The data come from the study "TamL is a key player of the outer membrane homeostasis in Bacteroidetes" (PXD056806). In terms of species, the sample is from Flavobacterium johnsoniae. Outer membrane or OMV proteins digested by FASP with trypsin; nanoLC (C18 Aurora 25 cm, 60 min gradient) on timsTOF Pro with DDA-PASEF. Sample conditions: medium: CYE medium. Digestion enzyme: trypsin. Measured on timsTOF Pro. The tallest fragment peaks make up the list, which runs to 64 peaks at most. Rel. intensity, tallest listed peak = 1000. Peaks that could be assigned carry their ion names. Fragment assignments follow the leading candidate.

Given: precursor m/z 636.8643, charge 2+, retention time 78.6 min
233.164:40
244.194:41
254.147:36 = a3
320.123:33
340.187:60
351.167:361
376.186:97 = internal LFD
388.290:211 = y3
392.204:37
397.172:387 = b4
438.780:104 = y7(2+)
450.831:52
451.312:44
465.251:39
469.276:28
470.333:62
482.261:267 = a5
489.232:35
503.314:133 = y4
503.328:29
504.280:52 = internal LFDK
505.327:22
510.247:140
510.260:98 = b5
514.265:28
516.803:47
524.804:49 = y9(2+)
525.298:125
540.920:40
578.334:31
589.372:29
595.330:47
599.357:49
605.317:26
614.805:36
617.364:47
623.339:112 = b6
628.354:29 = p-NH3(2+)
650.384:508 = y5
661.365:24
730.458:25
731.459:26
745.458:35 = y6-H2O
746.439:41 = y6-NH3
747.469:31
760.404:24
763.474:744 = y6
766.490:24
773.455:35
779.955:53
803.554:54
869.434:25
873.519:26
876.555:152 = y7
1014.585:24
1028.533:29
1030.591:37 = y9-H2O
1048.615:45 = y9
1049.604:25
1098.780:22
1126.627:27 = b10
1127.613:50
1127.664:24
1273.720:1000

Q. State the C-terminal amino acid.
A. Residue: lysine (K).

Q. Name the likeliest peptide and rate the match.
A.
- [-17.0265]-QLGDILFDKLK, 0.99